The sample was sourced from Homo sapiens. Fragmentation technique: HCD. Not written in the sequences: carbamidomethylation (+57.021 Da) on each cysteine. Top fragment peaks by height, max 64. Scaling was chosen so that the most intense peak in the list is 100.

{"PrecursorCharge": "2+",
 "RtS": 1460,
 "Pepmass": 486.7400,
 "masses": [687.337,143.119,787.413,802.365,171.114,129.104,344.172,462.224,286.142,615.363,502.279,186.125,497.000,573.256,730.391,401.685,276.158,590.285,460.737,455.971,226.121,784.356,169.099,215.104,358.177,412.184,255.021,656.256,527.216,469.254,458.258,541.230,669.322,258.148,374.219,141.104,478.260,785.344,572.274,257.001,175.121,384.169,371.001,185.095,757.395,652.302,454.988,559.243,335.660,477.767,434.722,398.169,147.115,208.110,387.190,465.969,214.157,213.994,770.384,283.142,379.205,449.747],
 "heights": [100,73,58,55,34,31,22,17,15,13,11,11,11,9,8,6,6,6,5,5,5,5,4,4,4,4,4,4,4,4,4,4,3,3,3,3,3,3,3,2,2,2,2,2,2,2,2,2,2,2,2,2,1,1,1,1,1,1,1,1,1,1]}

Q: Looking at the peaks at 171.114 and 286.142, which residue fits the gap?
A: The observed gap, 115.028, agrees with the residue mass of aspartate (D), 115.027.

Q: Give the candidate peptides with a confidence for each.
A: AVDPQGEEK
Certainty: 0.99

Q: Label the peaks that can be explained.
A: 129.104 = y1-H2O; 143.119 = a2; 147.115 = y1; 171.114 = b2; 215.104 = int(VD); 226.121 = int(PQ); 258.148 = a3; 276.158 = y2; 283.142 = int(PQG); 286.142 = b3; 335.660 = y6-NH3++; 344.172 = y6++; 387.190 = y3-H2O; 398.169 = int(DPQG); 401.685 = y7++; 412.184 = int(PQGE); 462.224 = y4; 541.230 = int(PQGEE); 572.274 = y5-H2O; 573.256 = y5-NH3; 590.285 = y5; 669.322 = y6-H2O; 687.337 = y6; 784.356 = y7-H2O; 785.344 = y7-NH3; 802.365 = y7
Further peaks fit a co-eluting peptide: GKGDIQQAR (2+), giving 175.121 = y1; 186.125 = b2; 358.177 = b4; 374.219 = y3; 502.279 = y4; 615.363 = y5; 730.391 = y6; 787.413 = y7